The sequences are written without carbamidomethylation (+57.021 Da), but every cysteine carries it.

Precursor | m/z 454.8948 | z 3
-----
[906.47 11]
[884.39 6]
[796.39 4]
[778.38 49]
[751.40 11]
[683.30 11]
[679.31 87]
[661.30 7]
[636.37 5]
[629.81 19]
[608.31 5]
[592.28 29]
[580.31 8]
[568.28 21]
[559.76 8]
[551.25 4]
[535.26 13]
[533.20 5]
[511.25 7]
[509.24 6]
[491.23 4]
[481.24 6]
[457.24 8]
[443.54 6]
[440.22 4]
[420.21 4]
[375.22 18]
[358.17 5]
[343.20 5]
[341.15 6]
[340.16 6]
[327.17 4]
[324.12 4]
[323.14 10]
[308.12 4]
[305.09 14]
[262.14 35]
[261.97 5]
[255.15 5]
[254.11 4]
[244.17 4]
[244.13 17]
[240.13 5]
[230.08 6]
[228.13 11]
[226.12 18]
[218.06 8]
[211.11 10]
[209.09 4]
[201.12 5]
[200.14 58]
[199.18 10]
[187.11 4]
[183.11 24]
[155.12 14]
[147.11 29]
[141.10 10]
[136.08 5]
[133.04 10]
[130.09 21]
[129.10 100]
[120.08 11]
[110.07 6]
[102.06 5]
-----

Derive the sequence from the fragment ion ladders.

For precursor m/z 454.8948 and charge 3+: neutral mass 1361.663 Da.

y ladder (C-terminus first), start = water + proton (19.018):
y1 147.11: +128.09 = K
y2 262.14: +115.03 = D
y3 375.22: +113.08 = L/I
y4 535.26: +160.04 = C(+57.02)
y5 592.28: +57.02 = G
y6 679.31: +87.03 = S
y7 778.38: +99.07 = V
y8 906.47: +128.09 = K
What remains between the final y ion and the whole peptide (MH+)? 456.20 = a stretch that the mass alone does not identify

Reading, N- to C-terminus: [456.20 Da]KVSGCLDK (unresolved stretches are given as masses). L = Leu or Ile.

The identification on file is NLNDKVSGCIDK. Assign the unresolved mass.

Gap 456.20 -> NLND (456.197)
Whole peptide: calculated 1361.661 Da, measured 1361.663.

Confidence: confident
Labelled peaks: y1+ +K at 147.11, y2+ +D at 262.14, y3+ +I at 375.22, y4+ +C at 535.26, y5+ +G at 592.28, y6+ +S at 679.31, y6++ at 340.16, y7+ +V at 778.38, y8+ +K at 906.47, y9++ +D at 511.25, y10++ +N at 568.28, b2+ +NL at 228.13, y1-H2O+ at 129.10, y1-NH3+ at 130.09, y2-H2O+ at 244.13, y6-H2O+ at 661.30, y10-NH3++ at 559.76, b2-NH3+ at 211.11, a2+ at 200.14, internal VS at 187.11, internal GC at 218.06, internal ND at 230.08, internal SGC at 305.09, internal DKV at 343.20, internal NDK at 358.17, internal NDKV at 457.24, immonium C(cam) at 133.04